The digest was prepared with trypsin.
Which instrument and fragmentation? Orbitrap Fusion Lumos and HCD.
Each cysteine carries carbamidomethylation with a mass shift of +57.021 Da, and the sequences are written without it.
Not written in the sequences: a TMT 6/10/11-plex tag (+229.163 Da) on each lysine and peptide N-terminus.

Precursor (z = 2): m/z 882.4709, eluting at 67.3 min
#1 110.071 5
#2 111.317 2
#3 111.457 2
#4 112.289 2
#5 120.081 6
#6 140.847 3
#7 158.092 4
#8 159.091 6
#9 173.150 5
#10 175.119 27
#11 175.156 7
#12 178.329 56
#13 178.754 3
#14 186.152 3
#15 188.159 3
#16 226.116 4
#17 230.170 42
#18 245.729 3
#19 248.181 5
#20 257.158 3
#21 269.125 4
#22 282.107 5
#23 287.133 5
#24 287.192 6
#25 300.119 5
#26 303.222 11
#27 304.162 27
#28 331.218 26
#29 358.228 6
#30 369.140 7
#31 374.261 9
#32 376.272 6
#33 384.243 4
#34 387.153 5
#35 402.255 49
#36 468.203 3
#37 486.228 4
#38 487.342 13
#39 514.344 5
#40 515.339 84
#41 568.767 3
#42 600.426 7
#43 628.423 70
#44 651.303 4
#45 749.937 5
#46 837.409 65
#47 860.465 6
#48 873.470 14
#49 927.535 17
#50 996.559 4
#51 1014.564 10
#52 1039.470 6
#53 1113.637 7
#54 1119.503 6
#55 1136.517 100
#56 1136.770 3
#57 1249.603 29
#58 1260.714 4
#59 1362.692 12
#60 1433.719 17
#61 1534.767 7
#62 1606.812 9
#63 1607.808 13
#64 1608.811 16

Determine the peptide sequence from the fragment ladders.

The precursor m/z of 882.4709 at charge 2+ translates to a neutral mass of 1762.927 Da.

y ladder as read from the C-terminus, with water plus a proton (19.018) as the base:
y1 175.119: +156.101 = R
y2 304.162: +129.043 = E
y? 651.303: +347.141 = a gap, not read here
y? 837.409: +186.106 = a gap that may be S + V (this step gives no order)
y? 1039.470: +202.061 = a gap that may be A + M, or D + S (this step gives no order)
y? 1136.517: +97.047 = P
y? 1249.603: +113.086 = L/I
y? 1362.692: +113.089 = L/I
y? 1433.719: +71.027 = A
From: last y ion; to: whole peptide (MH+); difference: 330.22 = T with the terminal +229.16

Beginning at a proton (1.007), read the b ions from the N-terminus:
b1 331.218: +330.211 = T with the terminal +229.16
b2 402.255: +71.037 = A
b3 515.339: +113.084 = L/I
b4 628.423: +113.084 = L/I
b? 927.535: +299.112 = a gap, not read here
b? 1014.564: +87.029 = S
b? 1113.637: +99.073 = V
b? 1260.714: +147.077 = F

Between the cleavages of b 1260.714 and y 304.162, by the precursor mass: 200.07 = a gap that may be A + E (this step gives no order)

The steps fix TALLP[gap 202.061]SVF[gap 200.07]ER, where a mass stands for residues that they leave open. I and L are not distinguished.

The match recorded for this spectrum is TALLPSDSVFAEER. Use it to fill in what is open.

- SD: calculated 202.059, observed 202.061
- AE: calculated 200.080, observed 200.07
Peptide mass: 1762.930 Da (calculated).

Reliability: almost certain
Identified fragments:
120.081,F immonium
158.092,y1-NH3
175.119,y1
230.170,tag ion
282.107,internal PSD-H2O
287.133,y2-NH3
300.119,internal PSD
303.222,a1
304.162,y2
331.218,b1
374.261,a2
384.243,b2-H2O
387.153,internal PSDS
402.255,b2
468.203,y8-NH3++
486.228,y4-H2O
487.342,a3
515.339,b3
568.767,y10++
600.426,a4
628.423,b4
651.303,y5
837.409,y7
873.470,p-H2O++
927.535,b7
996.559,b8-H2O
1014.564,b8
1039.470,y9
1113.637,b9
1119.503,y10-NH3
1136.517,y10
1249.603,y11
1260.714,b10
1362.692,y12
1433.719,y13